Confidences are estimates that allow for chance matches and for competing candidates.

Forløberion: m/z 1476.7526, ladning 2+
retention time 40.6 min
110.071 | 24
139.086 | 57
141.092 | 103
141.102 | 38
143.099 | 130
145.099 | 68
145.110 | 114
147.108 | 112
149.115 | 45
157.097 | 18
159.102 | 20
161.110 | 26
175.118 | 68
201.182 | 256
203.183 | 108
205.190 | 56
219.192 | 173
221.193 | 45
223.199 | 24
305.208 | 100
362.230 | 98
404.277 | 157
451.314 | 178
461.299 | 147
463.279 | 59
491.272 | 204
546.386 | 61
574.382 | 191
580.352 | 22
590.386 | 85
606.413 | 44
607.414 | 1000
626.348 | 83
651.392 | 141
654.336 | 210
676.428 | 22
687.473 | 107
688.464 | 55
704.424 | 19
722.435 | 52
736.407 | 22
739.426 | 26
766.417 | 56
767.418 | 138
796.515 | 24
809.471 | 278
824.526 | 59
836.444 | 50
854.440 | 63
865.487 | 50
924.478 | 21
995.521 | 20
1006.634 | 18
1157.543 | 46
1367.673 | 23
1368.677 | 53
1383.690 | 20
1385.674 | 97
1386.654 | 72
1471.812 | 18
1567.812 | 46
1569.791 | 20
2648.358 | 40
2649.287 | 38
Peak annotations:
607.414 y2
809.471 y4
654.336 b3
491.272 b2
767.418 b4
305.208 cleaved tag
362.230 b1
1385.674 b10
590.386 y2-NH3
626.348 a3
175.118 y1
854.440 b5
463.279 a2
722.435 y3
836.444 b5-H2O
1567.812 y12
1157.543 b8
739.426 a4
1367.673 b10-H2O
924.478 y5
995.521 y6
1569.791 b12
1383.690 y10
704.424 y3-H2O
Candidate peptides:
#1 [iTRAQ8plex]-GEYLSSSQ[Deamidated]LDALSAMVADSN[Deamidated]K[iTRAQ8plex]R [strong]
Calculated monoisotopic mass: 2951.5007 Da
Mass error: -3.4 ppm
Explained intensity: 49%
Backbone bonds with an ion: 14 of 21
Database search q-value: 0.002
Protein: Phycocyanin beta subunit (cpcB1, B0JHB5)
Residues: 16-37
Taxon: Microcystis aeruginosa
Residues whose order the peaks leave open: S6-Q8, L9-D10, A11-L12, S13-V16

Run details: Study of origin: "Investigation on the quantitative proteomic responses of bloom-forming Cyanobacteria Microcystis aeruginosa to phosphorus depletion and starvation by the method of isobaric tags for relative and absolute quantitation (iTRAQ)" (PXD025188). Origin (species): Microcystis aeruginosa. Proteins were cut into peptides with trypsin. Spectra were acquired by HCD fragmentation; the instrument was Q Exactive HF.